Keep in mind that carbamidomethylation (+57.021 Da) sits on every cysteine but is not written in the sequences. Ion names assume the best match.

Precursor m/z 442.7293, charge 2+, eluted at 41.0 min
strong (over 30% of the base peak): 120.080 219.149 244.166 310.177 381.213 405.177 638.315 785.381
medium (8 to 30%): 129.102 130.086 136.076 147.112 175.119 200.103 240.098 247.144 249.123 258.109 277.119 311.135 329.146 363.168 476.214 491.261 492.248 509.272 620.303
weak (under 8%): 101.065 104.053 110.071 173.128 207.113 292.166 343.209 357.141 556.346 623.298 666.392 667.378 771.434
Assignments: 120.08 [F immonium] | 129.10 [y1-H2O] | 130.09 [y1-NH3] | 136.08 [Y immonium] | 147.11 [y1] | 200.10 [int QA] | 219.15 [a2] | 240.10 [int EQ-H2O] | 247.14 [b2] | 249.12 [int FE-CO] | 258.11 [int EQ] | 277.12 [int FE] | 292.17 [y2-H2O] | 310.18 [y2] | 311.14 [int EQA-H2O] | 329.15 [int EQA] | 363.17 [int QAY] | 381.21 [y3] | 405.18 [int FEQ] | 476.21 [int FEQA] | 491.26 [y4-H2O] | 492.25 [y4-NH3] | 509.27 [y4] | 620.30 [y5-H2O] | 638.32 [y5] | 785.38 [y6]
What it could be:
1. VFEQAYK (prob. 99%)
Formula: C42H61N9O12; Theoretical neutral mass: 883.4440 Da; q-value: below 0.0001; Precursor neutral mass: 883.444 Da; Order not shown by the fragments: none

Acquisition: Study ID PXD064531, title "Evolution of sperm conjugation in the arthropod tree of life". Recorded for this sample: organism: Cuerna striata; material: spermatostyles (pooled from several males); extract: SDS-PAGE gel slice, in-gel tryptic digest; fraction: gel slice 2. Digest: trypsin. Acquired on Orbitrap Fusion Lumos.